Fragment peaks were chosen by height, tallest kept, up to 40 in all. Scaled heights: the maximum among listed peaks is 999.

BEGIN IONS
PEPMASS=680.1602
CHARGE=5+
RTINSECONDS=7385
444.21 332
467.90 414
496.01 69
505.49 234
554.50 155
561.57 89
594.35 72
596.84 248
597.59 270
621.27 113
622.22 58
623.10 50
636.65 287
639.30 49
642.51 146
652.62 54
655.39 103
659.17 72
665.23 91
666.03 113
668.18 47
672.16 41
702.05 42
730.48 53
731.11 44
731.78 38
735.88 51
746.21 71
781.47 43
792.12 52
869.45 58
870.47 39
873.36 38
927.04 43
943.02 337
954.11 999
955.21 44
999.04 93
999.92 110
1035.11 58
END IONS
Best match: (+229.16)-LRPLMPAIAHALFMDITHDNEC(+57.02)PIVHR, 85%
Chemical formula: C148[13C]4H243N42[15N]O39S3; Theoretical neutral mass: 3395.7620 Da; Precursor mass error: +0.8 ppm; Explained intensity: 41%; Bonds covered: 8 of 26; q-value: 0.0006; Protein match: Glycogen debranching enzyme (Agl, F8VPN4); Species: Mus musculus; Order not fixed by the main ion series: L1-I8, L12-F13, M14-D15, I16-E21, P23-R27
Annotated peaks:
b15^2+ 954.11
b15^3+ 636.65
b9^2+ 596.84
b13^3+ 554.50
y5 621.27
y16^2+ 999.04
b10^2+ 665.23
b8^2+ 561.57
y5 13C 622.22
y6 781.47

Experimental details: Biological source: Mus musculus. Experimental condition: material: liver; strain: Collaborative Cross inbred strains (mixed); mixed: 10 Collaborative Cross mice of both sexes plus pooled reference channel. Digestion: trypsin. Mass spectrometer Orbitrap Fusion Lumos, fragmentation CID. The fragment scans are low resolution (about ±0.5 m/z).